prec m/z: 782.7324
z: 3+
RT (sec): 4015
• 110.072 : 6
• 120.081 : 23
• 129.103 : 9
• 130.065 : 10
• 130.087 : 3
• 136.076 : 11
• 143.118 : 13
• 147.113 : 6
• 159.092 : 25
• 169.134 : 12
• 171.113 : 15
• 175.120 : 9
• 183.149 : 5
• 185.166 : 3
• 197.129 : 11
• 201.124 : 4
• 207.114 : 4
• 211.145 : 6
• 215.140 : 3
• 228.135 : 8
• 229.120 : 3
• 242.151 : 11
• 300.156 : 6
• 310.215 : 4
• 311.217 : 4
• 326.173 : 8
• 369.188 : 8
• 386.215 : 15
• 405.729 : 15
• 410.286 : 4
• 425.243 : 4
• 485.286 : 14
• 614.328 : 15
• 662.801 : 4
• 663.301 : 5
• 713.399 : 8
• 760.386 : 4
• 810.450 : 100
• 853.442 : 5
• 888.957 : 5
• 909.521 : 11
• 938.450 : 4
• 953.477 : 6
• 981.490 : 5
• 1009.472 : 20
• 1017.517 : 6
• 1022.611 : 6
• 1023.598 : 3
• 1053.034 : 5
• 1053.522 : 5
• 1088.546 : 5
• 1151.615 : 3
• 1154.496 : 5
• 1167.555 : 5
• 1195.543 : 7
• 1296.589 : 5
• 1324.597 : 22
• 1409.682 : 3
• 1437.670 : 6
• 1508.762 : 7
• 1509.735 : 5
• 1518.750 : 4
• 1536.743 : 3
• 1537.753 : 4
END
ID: GIAAQEAGAFAWEIVPVEVPGGR and a sodium ion in place of a proton (+21.982 Da), position not fixed by the fragments, 0.90
Marked peaks: 175.12 -> y1, 386.22 -> y4, 485.29 -> y5, 614.33 -> y6, 713.40 -> y7, 810.45 -> y8, 405.73 -> y8 2+, 909.52 -> y9, 1022.61 -> y10, 953.48 -> y18 2+, 1017.52 -> y19 2+, 1053.03 -> y20 2+, 1088.55 -> y21 2+, 171.11 -> b2, 242.15 -> b3, 663.30 -> b7, 938.45 -> b10, 1009.47 -> b11, 1195.54 -> b12, 1324.60 -> b13, 1437.67 -> b14, 1536.74 -> b15, 369.19 -> y4-NH3, 1518.75 -> b15-H2O, 143.12 -> a2, 1167.56 -> a12, 1409.68 -> a14, 1508.76 -> a15, 169.13 -> int(VP-CO), 197.13 -> int(VP), 201.12 -> int(VE-CO), 229.12 -> int(VE), 310.22 -> int(IVP), 326.17 -> int(PVE), 425.24 -> int(VPVE), 120.08 -> immonium F, 159.09 -> immonium W, 1537.75 -> b15 13C

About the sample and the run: The enzyme used for digestion was trypsin. Note that fragmentation was by HCD.